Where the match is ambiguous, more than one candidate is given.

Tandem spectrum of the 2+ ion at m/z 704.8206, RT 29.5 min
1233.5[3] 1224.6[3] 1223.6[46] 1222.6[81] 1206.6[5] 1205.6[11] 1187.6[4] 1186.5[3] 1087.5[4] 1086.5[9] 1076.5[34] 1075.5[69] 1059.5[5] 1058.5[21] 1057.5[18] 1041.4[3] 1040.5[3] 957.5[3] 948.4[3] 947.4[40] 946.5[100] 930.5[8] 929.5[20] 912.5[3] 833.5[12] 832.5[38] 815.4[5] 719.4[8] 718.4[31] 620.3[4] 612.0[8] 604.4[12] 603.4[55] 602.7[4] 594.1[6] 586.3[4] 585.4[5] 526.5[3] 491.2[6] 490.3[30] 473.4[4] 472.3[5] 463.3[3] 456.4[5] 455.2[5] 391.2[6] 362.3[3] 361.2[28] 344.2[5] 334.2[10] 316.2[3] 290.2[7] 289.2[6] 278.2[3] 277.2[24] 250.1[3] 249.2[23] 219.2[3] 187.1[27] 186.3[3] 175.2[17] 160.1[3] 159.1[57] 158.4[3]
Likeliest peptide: SVFENNDLEADR (confident)
Modifications: none
Precursor error: +0.0 ppm
Explained intensity: 84%
Backbone bonds with an ion: 10 of 11
Measured neutral mass: 1407.627 Da
Stretches of unproven order: S1-V2
Peak identities: a2 at 159.1; y1 at 175.2; b2 at 187.1; y2 at 290.2; b3-H2O at 316.2; b3 at 334.2; y3-NH3 at 344.2; y3 at 361.2; y3 isotope at 362.3; b4 at 463.3; y4-H2O at 472.3; y4 at 490.3; y4 isotope at 491.2; y5-H2O at 585.4; y5 at 603.4; y5 isotope at 604.4; y10 2+ at 612.0; y6 at 718.4; y6 isotope at 719.4; y7-NH3 at 815.4; y7 at 832.5; y7 isotope at 833.5; y8-NH3 at 929.5; y8-NH3 isotope at 930.5; y8 at 946.5; y8 isotope at 947.4; y9-H2O at 1057.5; y9-NH3 at 1058.5; y9-NH3 isotope at 1059.5; y9 at 1075.5; y9 isotope at 1076.5; y10-NH3 at 1205.6; y10 at 1222.6; y10 isotope at 1223.6

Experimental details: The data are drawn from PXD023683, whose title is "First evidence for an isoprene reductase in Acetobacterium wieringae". Experimental condition: organism: enrichment culture (Acetobacterium wieringae and Comamonas sp.); material: cells; medium: H2/bicarbonate minimal medium; treatment: isoprene; time: 10 days. Digested with trypsin. For these measurements the instrument was Orbitrap Fusion Lumos and fragmentation was done by HCD. Expect fragment mass errors of up to 0.5 m/z.